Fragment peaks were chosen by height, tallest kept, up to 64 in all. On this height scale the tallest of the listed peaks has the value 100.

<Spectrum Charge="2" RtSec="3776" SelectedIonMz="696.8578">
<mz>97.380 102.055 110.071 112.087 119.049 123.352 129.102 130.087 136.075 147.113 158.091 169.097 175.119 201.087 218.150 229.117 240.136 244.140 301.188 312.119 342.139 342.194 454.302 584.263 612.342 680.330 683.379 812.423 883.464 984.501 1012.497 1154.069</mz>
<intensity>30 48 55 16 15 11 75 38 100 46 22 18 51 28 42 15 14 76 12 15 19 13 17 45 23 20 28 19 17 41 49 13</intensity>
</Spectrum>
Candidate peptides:
- RAALAEAEAEYAK, probability 99%
Mods: none; Molecular formula: C60H97N17O21; Calculated monoisotopic mass: 1391.7045 Da; Mass error: -2.5 ppm; Intensity explained: 54%; Bonds covered: 7 of 12; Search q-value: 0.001; From protein: AAA+ ATPase domain-containing protein (CHLRE_02g107050v5, A0A2K3E2P7); Protein positions: 2943-2955; Residues the ladder does not order: R1-E6
Fragment assignments: 102.06 imm E | 112.09 imm R-NH3 | 129.10 y1-H2O+ | 130.09 y1-NH3+ | 136.08 imm Y | 147.11 y1+ | 218.15 y2+ | 342.19 b7++ | 612.34 b6+ | 683.38 b7+ | 812.42 b8+ | 883.46 b9+ | 984.50 a10+ | 1012.50 b10+

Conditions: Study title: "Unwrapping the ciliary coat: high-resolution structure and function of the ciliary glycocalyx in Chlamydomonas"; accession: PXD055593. The biological material was derived from Chlamydomonas reinhardtii. Sample conditions: strain: M32; genotype: wild type; material: isolated cilia. Digestion protease: trypsin. The spectra come from Q Exactive HF, and fragmentation was by HCD.